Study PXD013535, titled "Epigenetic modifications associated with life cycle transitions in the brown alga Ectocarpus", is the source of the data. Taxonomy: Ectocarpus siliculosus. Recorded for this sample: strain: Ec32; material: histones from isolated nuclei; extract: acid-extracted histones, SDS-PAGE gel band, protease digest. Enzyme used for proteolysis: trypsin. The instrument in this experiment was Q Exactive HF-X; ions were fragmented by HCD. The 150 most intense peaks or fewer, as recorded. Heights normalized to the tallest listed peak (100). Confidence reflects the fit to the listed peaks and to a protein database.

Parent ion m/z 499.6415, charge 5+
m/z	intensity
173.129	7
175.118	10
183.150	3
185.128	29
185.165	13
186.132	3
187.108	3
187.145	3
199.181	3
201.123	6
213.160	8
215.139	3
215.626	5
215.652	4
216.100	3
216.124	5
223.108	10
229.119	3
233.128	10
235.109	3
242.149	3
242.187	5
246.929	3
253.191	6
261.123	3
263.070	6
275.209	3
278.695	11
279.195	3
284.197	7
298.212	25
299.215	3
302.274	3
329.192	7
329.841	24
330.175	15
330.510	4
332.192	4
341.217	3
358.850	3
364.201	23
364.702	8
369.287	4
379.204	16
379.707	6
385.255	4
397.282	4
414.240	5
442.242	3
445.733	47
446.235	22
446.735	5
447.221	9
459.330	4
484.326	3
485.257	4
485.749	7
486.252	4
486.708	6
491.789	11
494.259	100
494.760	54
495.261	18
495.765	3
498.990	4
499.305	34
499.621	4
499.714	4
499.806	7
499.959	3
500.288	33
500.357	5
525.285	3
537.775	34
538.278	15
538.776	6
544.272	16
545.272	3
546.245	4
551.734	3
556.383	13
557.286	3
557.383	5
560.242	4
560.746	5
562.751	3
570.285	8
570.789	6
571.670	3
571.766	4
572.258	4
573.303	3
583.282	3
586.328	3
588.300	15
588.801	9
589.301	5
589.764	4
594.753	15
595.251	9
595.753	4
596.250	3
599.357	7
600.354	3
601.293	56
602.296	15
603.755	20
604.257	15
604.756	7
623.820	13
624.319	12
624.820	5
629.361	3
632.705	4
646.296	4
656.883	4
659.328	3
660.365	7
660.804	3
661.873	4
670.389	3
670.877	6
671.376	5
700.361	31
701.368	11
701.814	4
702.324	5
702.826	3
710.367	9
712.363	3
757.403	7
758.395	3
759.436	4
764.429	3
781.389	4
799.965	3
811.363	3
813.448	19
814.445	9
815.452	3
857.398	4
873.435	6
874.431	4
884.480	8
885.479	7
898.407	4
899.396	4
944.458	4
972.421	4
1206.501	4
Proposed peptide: M[Oxidation]DSEKHIDFSITSPYGQGRPGR, 99%
Modified residues: oxidation on M1
Molecular formula: C106H164N32O36S
Calculated monoisotopic mass: 2493.1707 Da
Mass error: +0.2 ppm
Share of listed intensity explained: 46%
Bonds covered: 11 of 21
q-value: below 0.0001
From protein: Uncharacterized protein (Esi_0000_0368, D8LBC1)
Order taken from the database: M1-D2, S3-D8, G16-R19, P20-G21
Ion assignments: int SI-CO 173.129; y1 175.118; int IT-CO 187.145; int SI 201.123; int IT 215.139; int ID 229.119; int PY-CO 233.128; int FS 235.109; int PY 261.123; b2 263.070; y3 329.192; y9(3+) 329.841; y9(3+) isotope 330.175; y9(3+) 2nd isotope 330.510; y10(3+) 358.850; y7(2+) 364.201; y7(2+) isotope 364.702; y8(2+) 445.733; y8(2+) isotope 446.235; y8(2+) 2nd isotope 446.735; y9-NH3(2+) 485.749; y9-NH3(2+) isotope 486.252; b8(2+) 486.708; y9(2+) 494.259; y9(2+) isotope 494.760; y9(2+) 2nd isotope 495.261; y9(2+) 3rd isotope 495.765; y5-NH3 525.285; y10(2+) 537.775; y10(2+) isotope 538.278; y10(2+) 2nd isotope 538.776; b9-NH3(2+) 551.734; b9(2+) 560.242; b9(2+) isotope 560.746; y11(2+) 588.300; y11(2+) isotope 588.801; y11(2+) 2nd isotope 589.301; b10-H2O(2+) 594.753; b10-H2O(2+) isotope 595.251; b10-H2O(2+) 2nd isotope 595.753; b10-H2O(2+) 3rd isotope 596.250; b10(2+) 603.755; b10(2+) isotope 604.257; b10(2+) 2nd isotope 604.756; int PYGQGR 659.328; b12-H2O(2+) 701.814; y7-NH3 710.367; y8-NH3 873.435; y8-NH3 isotope 874.431; b10 1206.501